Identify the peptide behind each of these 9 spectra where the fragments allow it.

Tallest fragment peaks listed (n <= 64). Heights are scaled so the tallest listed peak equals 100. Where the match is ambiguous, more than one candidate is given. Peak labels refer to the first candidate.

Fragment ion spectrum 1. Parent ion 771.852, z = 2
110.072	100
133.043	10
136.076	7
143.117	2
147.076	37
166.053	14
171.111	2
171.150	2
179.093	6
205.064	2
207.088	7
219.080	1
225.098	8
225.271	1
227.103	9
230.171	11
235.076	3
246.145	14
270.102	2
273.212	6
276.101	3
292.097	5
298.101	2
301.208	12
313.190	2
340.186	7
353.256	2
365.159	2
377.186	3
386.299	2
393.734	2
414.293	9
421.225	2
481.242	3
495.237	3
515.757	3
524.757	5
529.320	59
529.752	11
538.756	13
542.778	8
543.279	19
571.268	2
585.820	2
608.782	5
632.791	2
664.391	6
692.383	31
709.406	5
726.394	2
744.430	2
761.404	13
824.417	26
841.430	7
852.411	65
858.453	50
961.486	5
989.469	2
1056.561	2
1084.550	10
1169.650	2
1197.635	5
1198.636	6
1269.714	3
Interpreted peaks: y1 166.053, b1 301.208, b2 414.293, b3 529.320, b4 692.383, b5 852.411, b6 989.469, b6^2 495.237, b7^2 538.756, b9^2 632.791, b7-H2O^2 529.752, a1 273.212, a2 386.299, a4 664.391, a5 824.417, int HS-H2O 207.088, int SM 219.080, int HS 225.098, int SMG 276.101, Imm-H 110.072, Imm-C(cam) 133.043, Imm-Y 136.076, cleaved tag 230.171
Suggested sequence: [+229.1629]-ALDYC[+57.0215]HSMGIM[+15.9949] [moderate, 70%]; or [+229.1629]-ALDYC[+57.0215]HSM[+15.9949]GIM [very weak, 30%]

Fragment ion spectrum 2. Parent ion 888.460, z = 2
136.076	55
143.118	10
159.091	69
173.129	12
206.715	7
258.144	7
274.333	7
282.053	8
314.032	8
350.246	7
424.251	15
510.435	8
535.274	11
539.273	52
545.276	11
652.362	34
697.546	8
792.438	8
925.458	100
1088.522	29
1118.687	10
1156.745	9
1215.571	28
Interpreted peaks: b2 424.251, b3 539.273, b4 652.362, b7 925.458, b8 1088.522, int SLG 258.144, Imm-Y 136.076, Imm-W 159.091
Suggested sequence: [+229.1629]-GHDISADYWSLGIL [moderate, 70%]

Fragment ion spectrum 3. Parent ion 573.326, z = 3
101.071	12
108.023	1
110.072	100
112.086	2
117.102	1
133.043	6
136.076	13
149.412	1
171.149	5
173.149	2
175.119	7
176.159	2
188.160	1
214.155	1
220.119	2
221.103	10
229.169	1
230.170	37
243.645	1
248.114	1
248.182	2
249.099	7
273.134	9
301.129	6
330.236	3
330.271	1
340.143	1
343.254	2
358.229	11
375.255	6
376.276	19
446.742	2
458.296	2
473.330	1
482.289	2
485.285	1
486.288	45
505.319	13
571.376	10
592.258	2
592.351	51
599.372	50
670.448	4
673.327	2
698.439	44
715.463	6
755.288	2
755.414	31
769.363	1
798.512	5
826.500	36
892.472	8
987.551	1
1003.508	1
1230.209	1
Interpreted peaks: y1 376.276, y2 505.319, y3 592.351, y4 755.414, y5 892.472, y5^2 446.742, b1 358.229, b2 486.288, b3 599.372, b4 698.439, b5 826.500, y6-NH3 1003.508, a1 330.236, a2 458.296, a3 571.376, a4 670.448, int HY-CO 273.134, int HY 301.129, Imm-Q 101.071, Imm-H 110.072, Imm-Y 136.076, cleaved tag 230.170
Suggested sequence: [+229.1629]-QQLVQHYSEK[+229.1629] [very strong, 99%]
Explained intensity: 85%; Bond coverage: 9 of 9; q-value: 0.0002

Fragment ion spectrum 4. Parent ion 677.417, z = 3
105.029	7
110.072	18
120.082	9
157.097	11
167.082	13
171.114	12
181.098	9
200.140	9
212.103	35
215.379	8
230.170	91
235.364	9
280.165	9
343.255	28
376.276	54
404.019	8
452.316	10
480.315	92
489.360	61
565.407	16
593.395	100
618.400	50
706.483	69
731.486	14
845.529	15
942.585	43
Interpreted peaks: y1 376.276, y2 489.360, y3 618.400, y4 731.486, y5 845.529, y6 942.585, b1 343.255, b2 480.315, b3 593.395, b4 706.483, a2 452.316, a3 565.407, int PN 212.103, Imm-H 110.072, cleaved tag 230.170
Suggested sequence: [+229.1629]-LHLLPSPTPNLEIK[+229.1629] [very strong, 99%]
Explained intensity: 87%; Bond coverage: 10 of 13; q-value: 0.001

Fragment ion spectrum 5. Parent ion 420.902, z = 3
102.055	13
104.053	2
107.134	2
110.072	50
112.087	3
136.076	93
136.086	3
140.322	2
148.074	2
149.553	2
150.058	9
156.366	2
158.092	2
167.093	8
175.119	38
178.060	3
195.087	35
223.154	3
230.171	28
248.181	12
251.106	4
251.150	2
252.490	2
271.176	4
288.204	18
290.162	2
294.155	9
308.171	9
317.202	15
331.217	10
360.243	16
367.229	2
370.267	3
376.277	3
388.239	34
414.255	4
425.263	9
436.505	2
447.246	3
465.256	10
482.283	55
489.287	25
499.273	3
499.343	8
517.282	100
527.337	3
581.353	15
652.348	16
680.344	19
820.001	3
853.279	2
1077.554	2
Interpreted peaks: y1 175.119, y2 288.204, y3 425.263, y4 482.283, y5 581.353, b1 317.202, b2 388.239, b3 517.282, b4 680.344, y1-NH3 158.092, y2-NH3 271.176, y4-NH3 465.256, b3-H2O 499.273, a2 360.243, a3 489.287, a4 652.348, int GH-CO 167.093, int GH 195.087, int HL-CO 223.154, int HL 251.150, int VGH 294.155, int GHL 308.171, Imm-E 102.055, Imm-H 110.072, Imm-R-NH3 112.087, Imm-Y 136.076, cleaved tag 230.171
Suggested sequence: [+229.1629]-SAEYVGHLR [very strong, 99%]
Explained intensity: 87%; Bond coverage: 8 of 8; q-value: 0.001

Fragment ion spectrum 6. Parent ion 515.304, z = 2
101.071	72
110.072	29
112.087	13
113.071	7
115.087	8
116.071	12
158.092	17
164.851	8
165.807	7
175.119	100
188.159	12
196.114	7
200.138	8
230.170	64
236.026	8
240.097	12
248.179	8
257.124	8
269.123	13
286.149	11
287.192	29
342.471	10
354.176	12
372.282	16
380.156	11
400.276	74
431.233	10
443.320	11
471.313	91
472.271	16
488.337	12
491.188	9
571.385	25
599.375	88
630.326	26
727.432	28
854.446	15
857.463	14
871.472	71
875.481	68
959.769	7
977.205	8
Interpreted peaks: y1 175.119, y3 431.233, y5 630.326, b1 287.192, b2 400.276, b3 471.313, b4 599.375, b5 727.432, y1-NH3 158.092, y2-NH3 286.149, a2 372.282, a3 443.320, int QQ 257.124, Imm-Q 101.071, Imm-R-NH3 112.087, cleaved tag 230.170
Suggested sequence: [+229.1629]-GLAQQQR [very strong, 98%]
Explained intensity: 61%; Bond coverage: 6 of 6; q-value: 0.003

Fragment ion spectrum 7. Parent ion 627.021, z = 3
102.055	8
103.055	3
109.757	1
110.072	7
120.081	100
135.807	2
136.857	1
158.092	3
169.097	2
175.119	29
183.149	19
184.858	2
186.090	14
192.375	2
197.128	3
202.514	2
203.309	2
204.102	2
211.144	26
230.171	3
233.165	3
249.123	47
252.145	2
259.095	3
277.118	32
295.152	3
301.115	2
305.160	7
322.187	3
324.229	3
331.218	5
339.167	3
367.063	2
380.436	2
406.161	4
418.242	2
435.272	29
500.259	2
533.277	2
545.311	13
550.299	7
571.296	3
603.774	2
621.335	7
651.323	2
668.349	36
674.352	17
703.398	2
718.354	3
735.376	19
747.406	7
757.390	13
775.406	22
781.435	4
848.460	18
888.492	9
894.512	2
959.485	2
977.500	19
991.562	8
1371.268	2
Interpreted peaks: y1 175.119, y4 500.259, y5 571.296, y6 668.349, y7 781.435, y8 894.512, y9 991.562, b1 331.218, b3 545.311, b4 674.352, b5 775.406, b6 888.492, y1-NH3 158.092, y2-NH3 295.152, y6-NH3 651.323, b5-H2O 757.390, a5 747.406, p-NH3^3 621.335, int IPL 324.229, Imm-E 102.055, Imm-H 110.072, cleaved tag 230.171
Suggested sequence: [+229.1629]-TVDETIPLLPASTHR [very strong, 99%]
Explained intensity: 34%; Bond coverage: 11 of 14; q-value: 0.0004

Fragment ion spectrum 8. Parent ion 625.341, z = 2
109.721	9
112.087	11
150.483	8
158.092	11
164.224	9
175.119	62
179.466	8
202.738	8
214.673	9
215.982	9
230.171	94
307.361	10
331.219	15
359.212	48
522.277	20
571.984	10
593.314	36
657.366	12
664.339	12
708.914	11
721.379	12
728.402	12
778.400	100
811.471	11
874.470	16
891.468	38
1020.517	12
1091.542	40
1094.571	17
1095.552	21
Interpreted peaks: y1 175.119, y7 657.366, y8 728.402, y9 891.468, b1 359.212, b2 522.277, b3 593.314, b4 664.339, b5 721.379, b6 778.400, y1-NH3 158.092, a1 331.219, Imm-R-NH3 112.087, cleaved tag 230.171
Suggested sequence: [+229.1629]-EYAAGGPLSR [very strong, 99%]
Explained intensity: 70%; Bond coverage: 7 of 9; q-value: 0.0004

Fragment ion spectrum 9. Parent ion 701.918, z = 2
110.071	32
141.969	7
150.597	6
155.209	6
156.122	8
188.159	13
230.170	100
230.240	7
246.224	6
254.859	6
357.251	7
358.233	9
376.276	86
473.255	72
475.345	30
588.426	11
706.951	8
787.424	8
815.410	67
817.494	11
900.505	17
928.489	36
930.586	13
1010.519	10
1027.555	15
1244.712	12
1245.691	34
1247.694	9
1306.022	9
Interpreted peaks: y1 376.276, y2 475.345, y3 588.426, y5 817.494, y6 930.586, b2 358.233, b3 473.255, b6 815.410, b7 928.489, b8 1027.555, b8-NH3 1010.519, cleaved tag 230.170
Suggested sequence: [+229.1629]-GADLNN[+0.9840]IVK[+229.1629] [strong, 85%]; or [+229.1629]-GADLN[+0.9840]NIVK[+229.1629] [very weak, 15%]
Explained intensity: 70%; Bond coverage: 6 of 8

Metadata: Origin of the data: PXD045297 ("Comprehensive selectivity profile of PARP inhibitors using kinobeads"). The sample was sourced from Homo sapiens. Kinobeads competition pull-down with PARP inhibitors (olaparib, talazoparib, niraparib) in a lysate mix of human cell lines and placenta, in a 9-point dose-response with TMT quantification. The aim is to find kinase off-targets of each inhibitor. Proteins were subjected to digestion with trypsin.